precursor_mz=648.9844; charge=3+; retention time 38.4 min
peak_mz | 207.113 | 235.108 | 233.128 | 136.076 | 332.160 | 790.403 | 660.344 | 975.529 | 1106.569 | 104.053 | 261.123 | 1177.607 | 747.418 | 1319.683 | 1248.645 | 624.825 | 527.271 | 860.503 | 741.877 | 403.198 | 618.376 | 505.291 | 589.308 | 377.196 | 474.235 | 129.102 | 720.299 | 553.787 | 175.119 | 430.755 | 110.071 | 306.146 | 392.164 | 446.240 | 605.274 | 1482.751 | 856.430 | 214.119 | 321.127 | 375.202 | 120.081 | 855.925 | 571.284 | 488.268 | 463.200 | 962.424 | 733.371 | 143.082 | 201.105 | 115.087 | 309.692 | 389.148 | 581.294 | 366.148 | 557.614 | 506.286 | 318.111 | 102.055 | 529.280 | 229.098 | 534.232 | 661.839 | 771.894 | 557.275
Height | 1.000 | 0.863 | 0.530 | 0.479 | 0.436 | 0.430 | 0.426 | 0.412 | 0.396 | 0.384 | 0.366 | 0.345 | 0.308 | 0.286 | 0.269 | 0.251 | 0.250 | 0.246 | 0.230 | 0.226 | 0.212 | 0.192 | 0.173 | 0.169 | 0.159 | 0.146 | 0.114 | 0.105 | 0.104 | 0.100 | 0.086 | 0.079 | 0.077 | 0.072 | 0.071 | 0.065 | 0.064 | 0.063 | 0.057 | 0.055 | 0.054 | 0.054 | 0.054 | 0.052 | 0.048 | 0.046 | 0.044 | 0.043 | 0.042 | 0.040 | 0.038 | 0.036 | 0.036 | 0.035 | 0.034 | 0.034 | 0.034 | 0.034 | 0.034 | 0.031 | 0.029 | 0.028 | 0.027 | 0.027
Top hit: AYMPYAAAMDIEIKAMR
Confidence: confident, 99%
Close rivals: n/a
Mods: none
Explained intensity: 91%
From protein: 3-dehydroquinate dehydratase (Amuc_1495, B2UL44)
Location: 91-107
Observed mass: 1943.931 Da
Stretches of unproven order: A1-Y2, A15-M16
Ion assignments: 102.055: imm. E, 104.053: imm. M, 115.087: int(AA-CO), 136.076: imm. Y, 143.082: int(AA), 175.119: y(1), 207.113: a(2), 214.119: int(AAA), 233.128: int(PY-CO), 235.108: b(2), 261.123: int(PY), 306.146: int(YAA), 309.692: y(5)++, 318.111: int(AMD), 332.160: int(PYA), 366.148: b(3), 377.196: y(3), 389.148: int(AAMD), 392.164: int(YMP), 403.198: int(PYAA), 430.755: y(7)++, 463.200: b(4), 474.235: int(PYAAA), 488.268: y(8)++, 505.291: y(4), 527.271: y(14)+++, 553.787: y(9)++, 589.308: y(10)++, 605.274: int(PYAAAM), 618.376: y(5), 624.825: y(11)++, 660.344: y(12)++, 741.877: y(13)++, 747.418: y(6), 790.403: y(14)++, 855.925: y(15)++, 856.430: y(15)++ 13C, 860.503: y(7), 975.529: y(8), 1106.569: y(9), 1177.607: y(10), 1248.645: y(11), 1319.683: y(12), 1482.751: y(13)

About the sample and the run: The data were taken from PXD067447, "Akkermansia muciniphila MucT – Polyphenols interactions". Sampled organism(s): Akkermansia muciniphila ATCC BAA-835. Sample conditions: strain: MucT (ATCC BAA-835); material: cells; medium: basal medium; treatment: vehicle control; time: 21 h. Proteolysis: trypsin. The instrument was Orbitrap Exploris 480, and the fragmentation method was HCD.